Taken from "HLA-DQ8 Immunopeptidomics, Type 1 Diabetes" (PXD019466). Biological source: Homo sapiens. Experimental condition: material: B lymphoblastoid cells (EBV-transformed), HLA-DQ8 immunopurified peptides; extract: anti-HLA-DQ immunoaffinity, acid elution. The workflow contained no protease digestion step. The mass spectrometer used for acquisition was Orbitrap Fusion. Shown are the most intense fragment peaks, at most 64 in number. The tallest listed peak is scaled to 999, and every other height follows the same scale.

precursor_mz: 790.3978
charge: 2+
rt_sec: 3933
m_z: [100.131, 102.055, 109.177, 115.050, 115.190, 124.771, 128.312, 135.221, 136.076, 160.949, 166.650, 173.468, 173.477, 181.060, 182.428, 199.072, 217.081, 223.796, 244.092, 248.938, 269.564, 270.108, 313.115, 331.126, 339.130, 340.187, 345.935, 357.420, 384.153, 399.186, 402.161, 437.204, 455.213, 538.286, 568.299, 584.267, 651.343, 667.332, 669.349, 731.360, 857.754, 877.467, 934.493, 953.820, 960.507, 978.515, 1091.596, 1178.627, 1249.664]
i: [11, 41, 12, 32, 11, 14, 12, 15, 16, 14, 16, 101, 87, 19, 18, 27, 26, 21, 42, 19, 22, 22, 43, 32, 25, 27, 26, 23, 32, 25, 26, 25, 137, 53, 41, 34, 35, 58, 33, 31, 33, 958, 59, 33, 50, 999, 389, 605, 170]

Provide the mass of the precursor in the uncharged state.
Neutral mass: 1578.781 Da; formula: (m/z − 1.00728) × 2.

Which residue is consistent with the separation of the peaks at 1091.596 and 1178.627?
The gap is 87.031, which matches serine (S), residue mass 87.032.

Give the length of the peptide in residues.
The peptide has 15 residues.

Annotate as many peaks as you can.
538.286 y4, 667.332 y5 +E, 877.467 y7 +PL, 978.515 y8 +T, 1091.596 y9 +I, 1178.627 y10 +S, 1249.664 y11 +A, 115.050 b2 +GG, 244.092 b3 +E, 331.126 b4 +S, 402.161 b5 +A, 960.507 y8-H2O, 313.115 b4-H2O, 384.153 b5-H2O, 584.267 b7-H2O, 199.072 int ES-H2O, 217.081 int ES, 340.187 int PLE, 455.213 int PLED, 568.299 int PLEDL, 731.360 int PLEDLY, 102.055 immonium E, 136.076 immonium Y

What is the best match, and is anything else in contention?
GGESASITPLEDLYK
Probability correct: 0.99

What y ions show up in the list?
y4, y5, y7, y8, y9, y10 and y11.

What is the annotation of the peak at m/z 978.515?
At m/z 978.515: y8, corresponding to the last 8 residues (TPLEDLYK), charge 1+.

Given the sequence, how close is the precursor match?
The calculated m/z comes out at 790.3961, for an error of +2.1 ppm.

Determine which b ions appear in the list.
b2, b3, b4 and b5.